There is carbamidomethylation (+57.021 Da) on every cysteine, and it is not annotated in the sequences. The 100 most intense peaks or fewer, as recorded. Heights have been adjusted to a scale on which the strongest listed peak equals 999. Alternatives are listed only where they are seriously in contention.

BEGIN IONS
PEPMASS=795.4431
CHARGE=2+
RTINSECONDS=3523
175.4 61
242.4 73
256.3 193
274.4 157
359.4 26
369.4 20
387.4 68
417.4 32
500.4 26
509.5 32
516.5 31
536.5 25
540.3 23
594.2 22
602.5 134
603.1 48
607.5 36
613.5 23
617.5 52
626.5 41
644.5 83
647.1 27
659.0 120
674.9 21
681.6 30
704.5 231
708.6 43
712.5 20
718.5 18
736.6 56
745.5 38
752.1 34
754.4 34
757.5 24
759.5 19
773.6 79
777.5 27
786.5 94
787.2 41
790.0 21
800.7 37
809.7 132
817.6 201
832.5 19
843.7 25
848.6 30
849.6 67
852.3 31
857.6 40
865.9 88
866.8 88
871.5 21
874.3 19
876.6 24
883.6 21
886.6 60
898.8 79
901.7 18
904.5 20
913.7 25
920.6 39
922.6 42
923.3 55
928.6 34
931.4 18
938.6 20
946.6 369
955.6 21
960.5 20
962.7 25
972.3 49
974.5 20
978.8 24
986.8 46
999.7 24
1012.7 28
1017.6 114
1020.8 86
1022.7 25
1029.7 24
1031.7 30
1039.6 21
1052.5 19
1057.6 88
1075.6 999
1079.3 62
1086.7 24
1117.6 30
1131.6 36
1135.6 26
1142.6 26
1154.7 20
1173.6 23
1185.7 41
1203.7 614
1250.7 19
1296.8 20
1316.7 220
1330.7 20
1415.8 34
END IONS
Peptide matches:
1) SSVLKEEISTVLER: 99%
Modifications: none | Molecular formula: C68H120N18O25 | Explained intensity: 59% | Bond coverage: 9 of 13 | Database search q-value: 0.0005 | Precursor neutral mass: 1588.872 Da | Residues the ladder does not order: S1-V3, L12-R14
Assigned peaks:
417.4,y3
516.5,y4
617.5,y5
704.5,y6
817.6,y7
946.6,y8
1075.6,y9
1203.7,y10
602.5,y10 2+
1316.7,y11
659.0,y11 2+
274.4,b3
387.4,b4
644.5,b6
773.6,b7
886.6,b8
928.6,y8-H2O
256.3,b3-H2O
369.4,b4-H2O
626.5,b6-H2O
955.6,b9-H2O
359.4,a4
1057.6,b10-NH3 or y9-H2O
786.5,parent-H2O 2+

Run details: Species: Pogona vitticeps. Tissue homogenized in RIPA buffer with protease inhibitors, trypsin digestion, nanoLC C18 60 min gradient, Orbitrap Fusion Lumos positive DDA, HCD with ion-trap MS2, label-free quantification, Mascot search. enzyme=trypsin. Measurements were performed with Orbitrap Fusion Lumos as the instrument. Fragment masses are of low resolution, good to about 0.5 m/z.